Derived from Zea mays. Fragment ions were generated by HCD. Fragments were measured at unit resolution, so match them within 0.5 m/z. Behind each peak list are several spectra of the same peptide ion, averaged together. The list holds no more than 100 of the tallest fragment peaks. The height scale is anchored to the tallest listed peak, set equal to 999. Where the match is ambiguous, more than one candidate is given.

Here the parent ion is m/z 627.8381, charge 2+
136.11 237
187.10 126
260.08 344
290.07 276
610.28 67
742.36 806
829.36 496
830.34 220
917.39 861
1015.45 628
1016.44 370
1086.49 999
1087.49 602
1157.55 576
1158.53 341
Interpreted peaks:
1086.49,y10
742.36,y6
1015.45,y9
1087.49,y10 isotope
1157.55,y11
829.36,y7
1016.44,y9 isotope
1158.53,y11 isotope
290.07,y2
830.34,y7 isotope
610.28,b7
Putative peptide: PAAVSSPLIEDR [99%]
PTMs: none
Chemical formula: C54H91N15O19
Order not fixed by the main ion series: V4-S5, L8-E10, D11-R12